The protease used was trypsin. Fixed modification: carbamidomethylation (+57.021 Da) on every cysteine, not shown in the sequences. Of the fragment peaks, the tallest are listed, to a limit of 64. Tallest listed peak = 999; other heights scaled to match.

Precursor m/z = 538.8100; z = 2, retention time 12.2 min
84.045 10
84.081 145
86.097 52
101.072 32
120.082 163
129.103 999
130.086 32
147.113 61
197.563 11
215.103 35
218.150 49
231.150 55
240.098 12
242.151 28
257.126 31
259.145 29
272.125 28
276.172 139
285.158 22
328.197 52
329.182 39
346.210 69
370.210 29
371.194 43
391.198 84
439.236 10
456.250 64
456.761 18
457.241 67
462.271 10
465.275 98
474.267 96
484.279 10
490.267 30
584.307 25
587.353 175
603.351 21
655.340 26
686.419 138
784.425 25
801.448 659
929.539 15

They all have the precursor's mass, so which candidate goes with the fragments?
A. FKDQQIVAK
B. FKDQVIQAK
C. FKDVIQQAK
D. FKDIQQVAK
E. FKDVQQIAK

FKDVIQQAK, labeled C. Count of matched b and y ions: 8 for A, 9 for B, 13 for C, 8 for D and 10 for E.

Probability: 99%
Fragment ions: [(84.045, "immonium Q-NH3"), (84.081, "immonium K-NH3"), (86.097, "immonium L/I"), (101.072, "immonium Q"), (120.082, "immonium F"), (129.103, "y1-H2O"), (130.086, "y1-NH3"), (147.113, "y1"), (215.103, "int DV"), (218.150, "y2"), (242.151, "int IQ"), (257.126, "int QQ"), (259.145, "b2-NH3"), (276.172, "b2"), (328.197, "y3-H2O"), (329.182, "y3-NH3"), (346.210, "y3"), (370.210, "int IQQ"), (391.198, "b3"), (456.761, "y8-NH3²⁺"), (457.241, "y4-NH3"), (462.271, "a4"), (465.275, "y8²⁺"), (474.267, "y4"), (490.267, "b4"), (587.353, "y5"), (603.351, "b5"), (686.419, "y6"), (784.425, "y7-NH3"), (801.448, "y7"), (929.539, "y8")]